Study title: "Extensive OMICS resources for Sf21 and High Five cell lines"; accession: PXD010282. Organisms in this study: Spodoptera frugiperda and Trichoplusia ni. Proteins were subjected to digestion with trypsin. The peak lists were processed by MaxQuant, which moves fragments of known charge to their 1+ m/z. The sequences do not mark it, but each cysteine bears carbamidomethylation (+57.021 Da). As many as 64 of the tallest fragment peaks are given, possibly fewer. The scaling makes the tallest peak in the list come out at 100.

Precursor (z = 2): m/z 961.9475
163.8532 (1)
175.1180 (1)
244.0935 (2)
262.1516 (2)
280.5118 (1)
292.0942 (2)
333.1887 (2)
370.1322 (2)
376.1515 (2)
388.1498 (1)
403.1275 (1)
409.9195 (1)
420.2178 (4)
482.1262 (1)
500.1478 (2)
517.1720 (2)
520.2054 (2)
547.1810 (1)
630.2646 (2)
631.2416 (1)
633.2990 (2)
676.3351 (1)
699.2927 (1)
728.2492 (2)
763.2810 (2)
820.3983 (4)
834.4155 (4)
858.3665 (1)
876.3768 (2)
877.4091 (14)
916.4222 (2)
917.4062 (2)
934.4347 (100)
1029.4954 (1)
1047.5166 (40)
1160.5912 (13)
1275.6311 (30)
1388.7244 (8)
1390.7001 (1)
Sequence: DQGSM(ox)LDLIGGGSQQSASR
Confidence in the match: confident
Molecular formula: C75H127N25O32S | Monoisotopic mass: 1921.8800 Da | Observed mass: 1921.880 Da
Fragment assignments:
y10	934.4347
y11	1047.5166
y13	1275.6311
y9	877.4091
y12	1160.5912
y14	1388.7244
y4	420.2178
y8	820.3983
y10-H2O	916.4222
b5-H2O	517.1720
internal M(ox)LD	376.1515
y3	333.1887
b2	244.0935
b8	876.3768
b7	763.2810
y2	262.1516
b4-H2O	370.1322
b6-H2O	630.2646
y10-NH3	917.4062
internal GSM(ox)	292.0942
b8-H2O	858.3665
b6-NH3	631.2416
b7-CH4SO	699.2927
y11-H2O	1029.4954
y6	676.3351
b4	388.1498
y1	175.1180